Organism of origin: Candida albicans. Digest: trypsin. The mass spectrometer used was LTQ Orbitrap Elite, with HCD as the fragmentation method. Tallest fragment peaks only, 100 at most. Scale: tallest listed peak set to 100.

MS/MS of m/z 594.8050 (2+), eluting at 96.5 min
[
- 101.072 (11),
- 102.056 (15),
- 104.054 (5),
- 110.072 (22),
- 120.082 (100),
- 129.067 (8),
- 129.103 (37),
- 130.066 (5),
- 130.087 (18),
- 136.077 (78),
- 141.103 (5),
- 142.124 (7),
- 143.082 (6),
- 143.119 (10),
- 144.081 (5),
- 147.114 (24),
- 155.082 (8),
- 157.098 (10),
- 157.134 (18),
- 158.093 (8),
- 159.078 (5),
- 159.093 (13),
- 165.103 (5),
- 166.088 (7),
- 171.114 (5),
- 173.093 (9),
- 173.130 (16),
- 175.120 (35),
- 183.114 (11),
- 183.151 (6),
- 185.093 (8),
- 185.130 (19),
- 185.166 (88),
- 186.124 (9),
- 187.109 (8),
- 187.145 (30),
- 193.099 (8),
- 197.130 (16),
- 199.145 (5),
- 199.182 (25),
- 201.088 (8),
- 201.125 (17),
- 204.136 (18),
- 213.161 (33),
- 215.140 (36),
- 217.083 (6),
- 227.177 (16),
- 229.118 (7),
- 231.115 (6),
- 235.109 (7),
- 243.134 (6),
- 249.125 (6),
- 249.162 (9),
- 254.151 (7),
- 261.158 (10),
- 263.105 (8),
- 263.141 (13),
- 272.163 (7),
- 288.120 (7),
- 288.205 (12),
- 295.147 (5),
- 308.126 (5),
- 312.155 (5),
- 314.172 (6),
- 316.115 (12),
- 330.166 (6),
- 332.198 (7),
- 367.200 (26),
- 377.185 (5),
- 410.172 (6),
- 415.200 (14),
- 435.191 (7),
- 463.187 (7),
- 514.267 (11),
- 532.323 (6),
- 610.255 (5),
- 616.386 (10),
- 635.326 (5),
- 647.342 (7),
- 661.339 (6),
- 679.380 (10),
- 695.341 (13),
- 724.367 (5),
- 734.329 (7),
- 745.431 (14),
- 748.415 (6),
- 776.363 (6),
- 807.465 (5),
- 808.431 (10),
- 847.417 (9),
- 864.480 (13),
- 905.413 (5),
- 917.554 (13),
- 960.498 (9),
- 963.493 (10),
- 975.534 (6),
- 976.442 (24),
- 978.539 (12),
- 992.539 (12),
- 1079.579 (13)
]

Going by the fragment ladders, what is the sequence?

At charge 2+, a precursor m/z of 594.8050 gives a neutral mass of 1187.595 Da.

y series, read from the C-terminus, starting from water plus a proton (19.018):
y1 147.114: +128.096 = K
y2 204.136: +57.022 = G
y3 367.200: +163.064 = Y
y4 514.267: +147.067 = F
y5 661.339: +147.072 = F
y6 776.363: +115.024 = D
y7 905.413: +129.050 = E
y8 976.442: +71.029 = A
Subtract the last y ion from the whole peptide (MH+): 212.16 = a gap (could be L/I + V, in either order)

Putting the steps together: [212.16 Da]AEDFFYGK. This is not a full sequence.

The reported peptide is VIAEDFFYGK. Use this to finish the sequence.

212.16 Da is VI, whose residues add up to 212.152.
Calculated mass 1187.586 Da; observed 1187.595 Da.

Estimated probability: 99%
Fragment annotation: imm F = 120.082, a2 = 185.166, imm Y = 136.077, y1-H2O = 129.103, b2 = 213.161, y3 = 367.200, y1 = 147.114, y8 = 976.442, y1-NH3 = 130.087, y2 = 204.136, imm E = 102.056, internal AED = 316.115, y4 = 514.267, y2-H2O = 186.124, y2-NH3 = 187.109, internal AEDF = 463.187, y6 = 776.363, y5 = 661.339, internal IAE = 314.172, internal DFF = 410.172, y7 = 905.413